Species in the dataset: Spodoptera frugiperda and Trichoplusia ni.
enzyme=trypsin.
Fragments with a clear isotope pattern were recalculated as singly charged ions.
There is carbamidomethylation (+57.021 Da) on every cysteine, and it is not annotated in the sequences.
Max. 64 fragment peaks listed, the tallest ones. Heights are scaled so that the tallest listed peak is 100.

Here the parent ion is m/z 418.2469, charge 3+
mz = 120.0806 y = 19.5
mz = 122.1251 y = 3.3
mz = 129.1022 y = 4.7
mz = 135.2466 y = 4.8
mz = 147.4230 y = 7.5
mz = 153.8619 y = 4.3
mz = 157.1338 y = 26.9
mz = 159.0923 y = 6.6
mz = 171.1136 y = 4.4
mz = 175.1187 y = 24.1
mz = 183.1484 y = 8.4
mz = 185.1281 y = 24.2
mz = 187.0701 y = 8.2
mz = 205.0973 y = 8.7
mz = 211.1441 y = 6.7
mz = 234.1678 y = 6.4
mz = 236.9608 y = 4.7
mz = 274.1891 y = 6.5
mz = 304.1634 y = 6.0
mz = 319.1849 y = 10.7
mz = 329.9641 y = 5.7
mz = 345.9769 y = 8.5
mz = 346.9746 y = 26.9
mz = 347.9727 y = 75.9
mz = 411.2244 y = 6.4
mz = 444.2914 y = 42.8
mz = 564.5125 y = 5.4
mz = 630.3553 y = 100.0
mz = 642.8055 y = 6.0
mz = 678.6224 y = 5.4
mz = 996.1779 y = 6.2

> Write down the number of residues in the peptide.
12 amino acid residues.

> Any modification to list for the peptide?
No, there is none to report.

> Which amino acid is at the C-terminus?
R = arginine.

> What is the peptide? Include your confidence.
- ALEPLVGEGLVR | 0.99

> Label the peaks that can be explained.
{"a2+": 157.1338, "internal GL": 171.1136, "y1+": 175.1187, "internal PL-CO": 183.1484, "b2+": 185.1281, "internal GE": 187.0701, "internal PL": 211.1441, "y2+": 274.1891, "b4+": 411.2244, "y4+": 444.2914, "y6+": 630.3553}

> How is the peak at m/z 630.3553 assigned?
The peak at m/z 630.3553 is the ion y6+, which here means the last 6 residues (GEGLVR), charge 1+.

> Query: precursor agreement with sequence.
The theoretical value, m/z 418.2468, yields a relative error of +0.1 ppm.

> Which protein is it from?
Aldo-keto reductase family 1 member B1-like isoform X1 (LOC118278850, A0A9R0DHP9, Spodoptera frugiperda), residues 184 to 195 (shared; other genes: 2).